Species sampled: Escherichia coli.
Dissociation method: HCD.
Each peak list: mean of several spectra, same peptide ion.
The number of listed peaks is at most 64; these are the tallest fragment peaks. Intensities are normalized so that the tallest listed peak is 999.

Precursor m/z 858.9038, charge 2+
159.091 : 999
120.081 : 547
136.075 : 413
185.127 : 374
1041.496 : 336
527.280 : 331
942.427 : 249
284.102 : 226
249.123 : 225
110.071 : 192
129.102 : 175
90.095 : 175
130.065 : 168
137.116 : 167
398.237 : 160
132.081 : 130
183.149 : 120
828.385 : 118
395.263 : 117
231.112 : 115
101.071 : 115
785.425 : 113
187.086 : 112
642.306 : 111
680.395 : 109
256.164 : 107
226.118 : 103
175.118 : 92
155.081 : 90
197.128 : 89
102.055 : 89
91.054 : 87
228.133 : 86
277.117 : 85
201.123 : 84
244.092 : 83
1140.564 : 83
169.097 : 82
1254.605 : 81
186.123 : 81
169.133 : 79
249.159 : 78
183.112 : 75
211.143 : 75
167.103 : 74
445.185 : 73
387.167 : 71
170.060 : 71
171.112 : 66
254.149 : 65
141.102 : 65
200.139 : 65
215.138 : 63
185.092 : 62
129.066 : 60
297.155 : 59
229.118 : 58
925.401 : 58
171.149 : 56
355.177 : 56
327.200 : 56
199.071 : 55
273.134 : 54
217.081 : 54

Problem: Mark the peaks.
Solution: 185.127 is y1 +R[+10.0083], 256.164 is y2 +A, 327.200 is y3 +A, 398.237 is y4 +A, 527.280 is y5 +E, 642.306 is y6 +D, 828.385 is y7 +W, 942.427 is y8 +N, 1041.496 is y9 +V, 1140.564 is y10 +V, 1254.605 is y11 +N, 277.117 is b2 +EF, 925.401 is y8-17, 445.185 is b3-18, 102.055 is a1, 249.123 is a2, 120.081 is imm. F, 159.091 is imm. W

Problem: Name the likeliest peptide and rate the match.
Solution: EFWNVVNWDEAAAR[+10.0083] - 99%